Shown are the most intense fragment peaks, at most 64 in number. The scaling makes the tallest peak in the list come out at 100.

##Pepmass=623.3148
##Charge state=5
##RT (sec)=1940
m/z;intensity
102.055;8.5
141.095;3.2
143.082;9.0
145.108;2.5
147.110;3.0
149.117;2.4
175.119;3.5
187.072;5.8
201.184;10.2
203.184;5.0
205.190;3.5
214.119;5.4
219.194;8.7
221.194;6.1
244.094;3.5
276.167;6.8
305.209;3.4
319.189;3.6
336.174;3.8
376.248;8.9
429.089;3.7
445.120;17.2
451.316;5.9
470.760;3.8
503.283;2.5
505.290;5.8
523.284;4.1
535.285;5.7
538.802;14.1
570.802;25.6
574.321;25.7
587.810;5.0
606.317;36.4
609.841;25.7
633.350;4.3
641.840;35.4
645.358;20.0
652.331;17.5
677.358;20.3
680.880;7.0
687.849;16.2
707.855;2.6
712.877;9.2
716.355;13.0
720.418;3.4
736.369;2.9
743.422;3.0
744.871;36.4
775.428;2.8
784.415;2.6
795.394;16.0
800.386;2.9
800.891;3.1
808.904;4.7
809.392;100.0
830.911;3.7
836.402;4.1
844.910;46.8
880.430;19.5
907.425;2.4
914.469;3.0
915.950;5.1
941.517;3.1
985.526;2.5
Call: (itraq8)-AEQQQREEAGGEAAAAAAERGEM(ox)K(itraq8)
Estimated confidence: firm
Mods: an iTRAQ 8-plex tag on the N-terminus, oxidation on M23 and an iTRAQ 8-plex tag on K24
Chemical formula: C112[13C]14H210N40[15N]2O47S
Precursor error: -2.8 ppm
Cleavages seen: 19 of 23
Protein match: AT-rich interaction domain 1A (Arid1a, D4A3E3)
Neutral mass: 3111.538 Da
Order not fixed by the main ion series: Q4-R6, G21-M23
Annotated peaks:
102.055	immonium E
143.082	AA internal
187.072	GE internal
214.119	AAA internal
244.094	GGE internal
305.209	whole tag
376.248	b1
451.316	y1
470.760	y5^2+
503.283	y6-CH4SO^2+
505.290	b2
523.284	b6^2+
535.285	y6^2+
538.802	y7-CH4SO^2+
570.802	y7^2+
574.321	y8-CH4SO^2+
587.810	b7^2+
606.317	y8^2+
609.841	y9-CH4SO^2+
633.350	b3
641.840	y9^2+
645.358	y10-CH4SO^2+
652.331	b8^2+
677.358	y10^2+
680.880	y11-CH4SO^2+
687.849	b9^2+
712.877	y11^2+
716.355	b10^2+
720.418	y4-CH4SO
744.871	b11^2+
784.415	y4
800.386	b12-H2O^2+
800.891	b12-H2O^2+ isotope
809.392	b12^2+
836.402	b13-NH3^2+
844.910	b13^2+
880.430	b14^2+
907.425	b15-NH3^2+
915.950	b15^2+

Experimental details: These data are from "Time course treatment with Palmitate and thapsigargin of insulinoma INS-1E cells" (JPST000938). The analysed material came from Rattus rattus. Digestion of the proteins employed trypsin. Instrument and fragmentation method: LTQ Orbitrap Velos, HCD.